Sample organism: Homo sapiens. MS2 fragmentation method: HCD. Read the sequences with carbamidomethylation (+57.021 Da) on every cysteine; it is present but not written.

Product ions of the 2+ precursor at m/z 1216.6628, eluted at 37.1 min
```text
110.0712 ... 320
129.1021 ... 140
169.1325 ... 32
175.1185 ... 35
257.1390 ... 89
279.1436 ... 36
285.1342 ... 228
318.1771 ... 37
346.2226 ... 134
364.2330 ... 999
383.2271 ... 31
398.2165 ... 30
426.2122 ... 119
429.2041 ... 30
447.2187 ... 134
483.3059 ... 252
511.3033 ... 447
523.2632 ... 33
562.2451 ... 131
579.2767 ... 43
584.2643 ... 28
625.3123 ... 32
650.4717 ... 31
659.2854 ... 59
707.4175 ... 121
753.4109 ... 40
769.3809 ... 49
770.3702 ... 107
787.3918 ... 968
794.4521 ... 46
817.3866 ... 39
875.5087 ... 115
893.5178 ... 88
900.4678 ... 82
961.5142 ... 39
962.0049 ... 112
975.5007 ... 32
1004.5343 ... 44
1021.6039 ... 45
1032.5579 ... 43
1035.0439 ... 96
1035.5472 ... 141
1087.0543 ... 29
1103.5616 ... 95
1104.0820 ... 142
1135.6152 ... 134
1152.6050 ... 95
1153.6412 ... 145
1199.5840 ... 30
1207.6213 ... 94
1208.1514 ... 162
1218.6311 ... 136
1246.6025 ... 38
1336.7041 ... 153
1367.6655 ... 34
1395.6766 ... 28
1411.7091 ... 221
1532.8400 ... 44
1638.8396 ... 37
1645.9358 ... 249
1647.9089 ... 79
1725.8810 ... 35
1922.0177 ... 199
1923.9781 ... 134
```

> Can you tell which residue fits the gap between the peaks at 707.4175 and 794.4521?
The observed gap, 87.0346, agrees with the residue mass of serine (S), 87.0320.

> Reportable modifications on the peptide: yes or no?
No, none.

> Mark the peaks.
318.1771 = y(3) +NGK, 447.2187 = y(4) +E, 562.2451 = y(5) +D, 787.3918 = y(7) +PK, 900.4678 = y(8) +I, 1411.7091 = y(13), 1638.8396 = y(15) +VK, 1725.8810 = y(16) +S, 1922.0177 = y(18) +PV, 961.5142 = y(18) 2+, 1035.0439 = y(19) 2+ +F, 1103.5616 = y(20) 2+ +H, 364.2330 = b(3) +LIH, 511.3033 = b(4) +F, 707.4175 = b(6) +PV, 794.4521 = b(7) +S, 893.5178 = b(8) +V, 1021.6039 = b(9) +K, 1532.8400 = b(14), 1645.9358 = b(15) +I, 129.1021 = y(1)-H2O, 429.2041 = y(4)-H2O, 769.3809 = y(7)-H2O, 770.3702 = y(7)-NH3, 346.2226 = b(3)-H2O, 875.5087 = b(8)-H2O, 483.3059 = a(4), 1208.1514 = precursor-NH3 2+, 257.1390 = int HF-CO, 285.1342 = int HF, 383.2271 = int PVSV, 398.2165 = int IHF, 584.2643 = int PKDEN, 625.3123 = int PGEEVI, 110.0712 = H immonium, 1035.5472 = y(19) 2+ M+1

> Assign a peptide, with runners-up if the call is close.
LIHFPVSVKPGEEVIPKDENGK
Conf.: 99%

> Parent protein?
Aldo-keto reductase family 1 member C1 (AKR1C1, Q04828), residues 115 to 136; it is shared, with other genes numbering 1.

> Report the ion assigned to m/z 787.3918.
For m/z 787.3918, the assignment is y(7): the last 7 residues (PKDENGK), charge 1+.